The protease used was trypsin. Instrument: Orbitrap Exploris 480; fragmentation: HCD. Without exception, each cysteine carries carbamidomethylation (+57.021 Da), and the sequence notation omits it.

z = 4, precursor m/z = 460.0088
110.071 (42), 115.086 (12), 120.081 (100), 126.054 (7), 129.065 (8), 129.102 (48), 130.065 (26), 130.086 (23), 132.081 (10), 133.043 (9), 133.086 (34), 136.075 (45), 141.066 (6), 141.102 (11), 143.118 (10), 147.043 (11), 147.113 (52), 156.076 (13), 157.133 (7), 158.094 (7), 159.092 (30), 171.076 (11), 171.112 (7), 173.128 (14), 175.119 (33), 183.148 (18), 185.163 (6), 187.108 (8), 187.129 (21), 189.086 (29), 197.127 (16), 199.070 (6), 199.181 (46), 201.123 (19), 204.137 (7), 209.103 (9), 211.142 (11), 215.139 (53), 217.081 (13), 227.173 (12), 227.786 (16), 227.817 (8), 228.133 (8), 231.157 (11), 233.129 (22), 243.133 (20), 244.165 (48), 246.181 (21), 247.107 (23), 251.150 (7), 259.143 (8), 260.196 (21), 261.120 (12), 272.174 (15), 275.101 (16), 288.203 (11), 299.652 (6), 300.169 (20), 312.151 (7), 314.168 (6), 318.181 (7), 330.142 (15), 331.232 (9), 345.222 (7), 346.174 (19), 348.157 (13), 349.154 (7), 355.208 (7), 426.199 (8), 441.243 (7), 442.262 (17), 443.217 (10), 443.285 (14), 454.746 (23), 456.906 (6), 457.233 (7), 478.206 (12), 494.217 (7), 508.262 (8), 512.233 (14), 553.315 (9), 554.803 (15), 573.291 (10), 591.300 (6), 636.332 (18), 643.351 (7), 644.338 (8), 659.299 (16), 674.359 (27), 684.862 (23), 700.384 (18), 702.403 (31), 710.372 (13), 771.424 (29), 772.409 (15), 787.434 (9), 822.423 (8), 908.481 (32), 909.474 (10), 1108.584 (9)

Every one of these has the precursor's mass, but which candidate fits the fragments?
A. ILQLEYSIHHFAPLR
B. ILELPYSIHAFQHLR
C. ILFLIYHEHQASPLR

Answer: B
The counts of b and y ions that match are 4 for A, 13 for B and 3 for C.

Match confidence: secure, 99%
Peak labels:
ion	m/z
immonium F	120.08
a2	199.18
immonium Y	136.08
immonium H	110.07
y1	175.12
y7	908.48
y6	771.42
y11++	684.86
y7++	454.75
y5	700.38
y10++	636.33
y9++	554.80
internal-PYS-H2O	330.14
internal-PYS	348.16
b2	227.17
y2	288.20
y4	553.32
y9	1108.58
y1-NH3	158.09
y11+++	456.91